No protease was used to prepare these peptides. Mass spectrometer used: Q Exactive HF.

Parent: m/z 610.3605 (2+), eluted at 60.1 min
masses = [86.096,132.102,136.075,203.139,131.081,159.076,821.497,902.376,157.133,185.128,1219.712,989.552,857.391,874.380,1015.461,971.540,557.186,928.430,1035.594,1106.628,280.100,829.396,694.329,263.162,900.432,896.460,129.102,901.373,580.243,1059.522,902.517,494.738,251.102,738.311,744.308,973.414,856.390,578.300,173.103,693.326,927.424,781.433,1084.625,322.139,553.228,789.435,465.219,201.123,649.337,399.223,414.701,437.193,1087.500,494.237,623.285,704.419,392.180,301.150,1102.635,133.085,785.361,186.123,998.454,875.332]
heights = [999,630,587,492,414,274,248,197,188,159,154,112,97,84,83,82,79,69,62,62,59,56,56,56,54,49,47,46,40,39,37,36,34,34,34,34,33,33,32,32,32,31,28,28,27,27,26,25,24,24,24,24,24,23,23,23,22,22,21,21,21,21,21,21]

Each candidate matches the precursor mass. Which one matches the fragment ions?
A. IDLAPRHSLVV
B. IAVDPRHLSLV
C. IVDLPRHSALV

Answer: B

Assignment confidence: 0.99
Peaks accounted for: imm L/I (86.096) | a2 (157.133) | b2 (185.128) | b4 (399.223) | int. PRHLSL (704.419) | b7 (789.435) | y7 (821.497) | b8 (902.517) | b9-18 (971.540) | b9 (989.552) | y9 (1035.594) | b10-18 (1084.625) | b10 (1102.635) | y10 (1106.628) | precursor (1219.712)